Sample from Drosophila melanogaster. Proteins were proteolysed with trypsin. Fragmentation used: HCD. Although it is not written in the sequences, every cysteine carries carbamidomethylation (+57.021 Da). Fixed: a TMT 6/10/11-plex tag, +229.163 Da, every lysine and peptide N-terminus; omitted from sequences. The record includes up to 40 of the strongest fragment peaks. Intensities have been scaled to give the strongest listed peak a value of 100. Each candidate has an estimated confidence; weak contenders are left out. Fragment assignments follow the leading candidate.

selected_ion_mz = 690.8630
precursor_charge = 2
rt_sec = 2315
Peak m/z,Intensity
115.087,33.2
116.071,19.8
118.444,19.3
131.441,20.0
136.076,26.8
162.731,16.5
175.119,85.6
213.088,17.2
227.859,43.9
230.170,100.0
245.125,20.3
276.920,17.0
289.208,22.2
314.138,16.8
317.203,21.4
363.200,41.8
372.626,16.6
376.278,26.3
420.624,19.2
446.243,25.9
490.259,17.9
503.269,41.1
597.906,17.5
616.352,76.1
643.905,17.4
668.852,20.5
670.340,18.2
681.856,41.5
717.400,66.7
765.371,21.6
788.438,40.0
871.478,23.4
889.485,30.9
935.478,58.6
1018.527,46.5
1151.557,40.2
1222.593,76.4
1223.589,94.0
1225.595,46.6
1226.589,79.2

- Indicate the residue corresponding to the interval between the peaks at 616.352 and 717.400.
  That is a gap of 101.048, so it matches threonine (T) (residue mass 101.048).

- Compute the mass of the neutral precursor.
  Applying (m/z − 1.00728) × 2 yields 1379.711 Da.

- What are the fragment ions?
  230.17 intact tag; 175.12 y1; 616.35 b4; 717.40 b5; 935.48 y9; 1018.53 b8; 363.20 y3; 681.86 prec-H2O++; 503.27 b3; 788.44 b6; 889.49 b7; 446.24 b2; 871.48 b7-H2O; 289.21 a1; 765.37 y7; 317.20 b1; 245.13 y2-NH3

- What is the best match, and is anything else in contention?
  SEGLTATETSR
Confidence in the match: 99%

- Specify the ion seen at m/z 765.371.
  The m/z 765.371 peak is y7, meaning the last 7 residues (TATETSR), charge 1+.

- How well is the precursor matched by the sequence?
  Theoretical m/z = 690.8620, thus error = +1.4 ppm.

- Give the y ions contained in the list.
  y1, y3, y7 and y9.